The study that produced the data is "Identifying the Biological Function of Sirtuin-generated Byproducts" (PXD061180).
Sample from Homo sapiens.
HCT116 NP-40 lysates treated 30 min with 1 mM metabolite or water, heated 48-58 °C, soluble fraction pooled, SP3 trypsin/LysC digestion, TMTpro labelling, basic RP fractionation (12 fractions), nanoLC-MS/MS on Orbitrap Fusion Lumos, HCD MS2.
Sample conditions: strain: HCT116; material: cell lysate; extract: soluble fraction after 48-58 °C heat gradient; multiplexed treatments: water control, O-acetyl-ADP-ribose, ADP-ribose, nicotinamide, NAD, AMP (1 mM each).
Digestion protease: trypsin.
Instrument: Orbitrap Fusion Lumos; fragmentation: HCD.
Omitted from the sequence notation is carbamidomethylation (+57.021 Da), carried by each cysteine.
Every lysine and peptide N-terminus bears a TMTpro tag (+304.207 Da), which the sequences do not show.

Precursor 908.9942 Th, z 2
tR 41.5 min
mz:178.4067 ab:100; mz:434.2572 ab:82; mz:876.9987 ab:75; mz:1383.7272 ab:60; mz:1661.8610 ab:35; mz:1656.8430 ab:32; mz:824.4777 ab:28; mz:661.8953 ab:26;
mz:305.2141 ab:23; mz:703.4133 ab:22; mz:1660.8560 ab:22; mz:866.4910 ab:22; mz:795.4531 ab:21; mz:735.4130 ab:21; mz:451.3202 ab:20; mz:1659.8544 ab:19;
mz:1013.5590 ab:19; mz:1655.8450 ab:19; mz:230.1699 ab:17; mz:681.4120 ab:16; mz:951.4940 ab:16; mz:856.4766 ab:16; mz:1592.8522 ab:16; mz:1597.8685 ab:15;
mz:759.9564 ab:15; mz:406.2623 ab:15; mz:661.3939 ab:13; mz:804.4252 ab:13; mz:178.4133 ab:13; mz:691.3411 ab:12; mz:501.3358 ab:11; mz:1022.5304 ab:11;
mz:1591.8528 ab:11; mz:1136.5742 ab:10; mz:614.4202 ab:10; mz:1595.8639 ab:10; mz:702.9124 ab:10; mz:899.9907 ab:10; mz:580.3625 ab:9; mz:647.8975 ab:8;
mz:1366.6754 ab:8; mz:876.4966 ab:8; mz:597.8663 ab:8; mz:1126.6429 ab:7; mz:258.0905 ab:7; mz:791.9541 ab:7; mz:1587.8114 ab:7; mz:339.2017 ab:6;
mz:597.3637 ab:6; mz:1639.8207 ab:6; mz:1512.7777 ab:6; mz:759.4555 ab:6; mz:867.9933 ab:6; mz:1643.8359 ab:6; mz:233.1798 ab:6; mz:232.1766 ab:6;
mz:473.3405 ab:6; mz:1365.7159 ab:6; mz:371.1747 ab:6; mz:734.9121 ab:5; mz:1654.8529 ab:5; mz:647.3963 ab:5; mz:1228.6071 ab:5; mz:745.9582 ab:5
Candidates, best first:
  EPCLFANTEK (prob. 0.99)
Formula: C68[13C]14H131N15[15N]4O24S; Precursor mass error: +2.9 ppm; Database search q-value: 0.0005; Taxon: Homo sapiens; Neutral mass: 1815.974 Da
Ion assignments: {"b1": 434.2572, "y9": 1383.7272, "cleaved tag": 305.2141, "y5": 866.4910, "y4": 795.4531, "y1": 451.3202, "y6": 1013.5590, "y3": 681.4120, "b5": 951.4940, "a1": 406.2623, "b4": 804.4252, "b3": 691.3411, "b6": 1022.5304, "b7": 1136.5742, "p-H2O++": 899.9907, "y2": 580.3625, "b9": 1366.6754, "y7": 1126.6429, "y9-H2O": 1365.7159, "int(PCL)": 371.1747}